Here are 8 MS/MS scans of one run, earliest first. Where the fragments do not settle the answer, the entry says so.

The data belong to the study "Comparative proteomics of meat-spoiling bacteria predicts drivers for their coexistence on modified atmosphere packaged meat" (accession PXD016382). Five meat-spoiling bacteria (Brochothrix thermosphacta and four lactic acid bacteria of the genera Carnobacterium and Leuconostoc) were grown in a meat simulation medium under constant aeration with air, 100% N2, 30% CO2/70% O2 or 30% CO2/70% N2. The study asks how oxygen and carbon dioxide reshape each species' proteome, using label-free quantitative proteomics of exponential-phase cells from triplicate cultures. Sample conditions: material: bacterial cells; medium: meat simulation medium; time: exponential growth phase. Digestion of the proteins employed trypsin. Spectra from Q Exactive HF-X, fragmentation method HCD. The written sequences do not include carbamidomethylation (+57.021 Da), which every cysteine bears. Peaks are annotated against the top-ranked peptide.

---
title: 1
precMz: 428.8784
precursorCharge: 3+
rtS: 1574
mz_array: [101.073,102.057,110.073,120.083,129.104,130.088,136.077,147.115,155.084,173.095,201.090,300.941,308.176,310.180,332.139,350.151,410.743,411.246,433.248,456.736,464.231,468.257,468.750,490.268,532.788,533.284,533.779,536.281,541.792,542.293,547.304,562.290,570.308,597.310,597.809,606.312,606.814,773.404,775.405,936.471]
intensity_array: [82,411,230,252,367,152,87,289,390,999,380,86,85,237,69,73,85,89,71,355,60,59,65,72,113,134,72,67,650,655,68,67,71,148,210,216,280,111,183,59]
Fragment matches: nothing assigned
Putative peptide: no confident match

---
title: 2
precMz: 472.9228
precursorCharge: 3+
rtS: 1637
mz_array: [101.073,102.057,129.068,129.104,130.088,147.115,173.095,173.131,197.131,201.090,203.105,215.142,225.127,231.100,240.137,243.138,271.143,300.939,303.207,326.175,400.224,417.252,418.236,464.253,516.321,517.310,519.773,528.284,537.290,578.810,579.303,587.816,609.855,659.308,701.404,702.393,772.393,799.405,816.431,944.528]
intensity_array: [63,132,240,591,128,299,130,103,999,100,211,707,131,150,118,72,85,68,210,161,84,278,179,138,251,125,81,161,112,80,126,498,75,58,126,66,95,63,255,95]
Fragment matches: nothing assigned
Putative peptide: none found

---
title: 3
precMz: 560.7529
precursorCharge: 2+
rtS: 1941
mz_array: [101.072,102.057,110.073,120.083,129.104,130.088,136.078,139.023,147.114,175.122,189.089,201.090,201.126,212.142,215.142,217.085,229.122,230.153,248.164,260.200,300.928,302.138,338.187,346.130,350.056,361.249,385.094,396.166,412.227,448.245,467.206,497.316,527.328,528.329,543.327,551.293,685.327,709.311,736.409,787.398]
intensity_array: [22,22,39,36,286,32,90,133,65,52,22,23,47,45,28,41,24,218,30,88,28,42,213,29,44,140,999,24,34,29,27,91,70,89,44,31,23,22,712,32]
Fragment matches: nothing assigned
Putative peptide: no confident match

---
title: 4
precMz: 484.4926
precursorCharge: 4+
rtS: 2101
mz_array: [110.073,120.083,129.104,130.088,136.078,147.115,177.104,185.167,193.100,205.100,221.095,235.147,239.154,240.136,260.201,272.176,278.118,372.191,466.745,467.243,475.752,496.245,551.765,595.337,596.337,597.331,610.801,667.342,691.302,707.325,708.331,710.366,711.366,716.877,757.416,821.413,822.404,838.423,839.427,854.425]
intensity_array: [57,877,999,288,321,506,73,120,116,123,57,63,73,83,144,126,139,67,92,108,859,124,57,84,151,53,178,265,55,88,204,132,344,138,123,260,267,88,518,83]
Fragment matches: nothing assigned
Putative peptide: no peptide assigned

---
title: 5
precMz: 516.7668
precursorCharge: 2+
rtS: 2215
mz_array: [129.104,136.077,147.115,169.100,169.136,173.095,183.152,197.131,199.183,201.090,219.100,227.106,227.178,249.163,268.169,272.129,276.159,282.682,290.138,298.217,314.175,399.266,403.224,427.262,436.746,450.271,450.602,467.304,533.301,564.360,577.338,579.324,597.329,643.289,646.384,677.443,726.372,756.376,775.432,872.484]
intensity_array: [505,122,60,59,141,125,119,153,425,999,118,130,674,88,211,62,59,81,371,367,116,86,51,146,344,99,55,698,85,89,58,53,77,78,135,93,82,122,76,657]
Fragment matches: nothing assigned
Putative peptide: no confident match

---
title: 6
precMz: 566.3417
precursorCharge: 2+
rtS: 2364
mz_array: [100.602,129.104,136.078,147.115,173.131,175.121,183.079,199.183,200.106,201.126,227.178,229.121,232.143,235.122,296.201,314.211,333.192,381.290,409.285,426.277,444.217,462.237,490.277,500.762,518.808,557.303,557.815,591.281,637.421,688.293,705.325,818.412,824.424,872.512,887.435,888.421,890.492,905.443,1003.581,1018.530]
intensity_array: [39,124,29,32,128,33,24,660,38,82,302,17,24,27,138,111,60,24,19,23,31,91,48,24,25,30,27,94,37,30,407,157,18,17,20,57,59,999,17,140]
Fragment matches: nothing assigned
Putative peptide: no confident match

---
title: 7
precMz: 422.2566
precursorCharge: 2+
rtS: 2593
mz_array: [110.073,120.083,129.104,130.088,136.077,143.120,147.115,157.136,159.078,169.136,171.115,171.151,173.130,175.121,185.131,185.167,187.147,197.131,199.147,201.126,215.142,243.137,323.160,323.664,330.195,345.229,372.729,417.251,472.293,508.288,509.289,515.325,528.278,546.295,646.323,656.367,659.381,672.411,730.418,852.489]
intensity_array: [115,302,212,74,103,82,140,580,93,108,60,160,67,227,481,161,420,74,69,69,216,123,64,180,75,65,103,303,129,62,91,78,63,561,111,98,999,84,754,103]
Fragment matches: 175.12 -> y1 +R | 417.25 -> y3 +LE | 546.30 -> y4 +E | 659.38 -> y5 +I | 330.20 -> y5^2 | 730.42 -> y6 +A | 185.13 -> b2 +IA | 157.14 -> a2 | 215.14 -> internal IE-CO | 243.14 -> internal IE
Putative peptide: IAIELER (85%)

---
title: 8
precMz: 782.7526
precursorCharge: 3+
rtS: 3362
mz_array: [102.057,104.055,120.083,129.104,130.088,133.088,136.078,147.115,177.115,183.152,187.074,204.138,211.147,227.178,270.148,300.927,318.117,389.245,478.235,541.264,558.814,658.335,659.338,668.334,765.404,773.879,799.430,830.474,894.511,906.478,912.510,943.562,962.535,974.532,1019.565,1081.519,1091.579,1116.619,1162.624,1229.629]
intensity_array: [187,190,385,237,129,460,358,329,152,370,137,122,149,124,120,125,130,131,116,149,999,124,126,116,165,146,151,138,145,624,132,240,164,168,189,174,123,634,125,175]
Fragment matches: nothing assigned
Putative peptide: no peptide assigned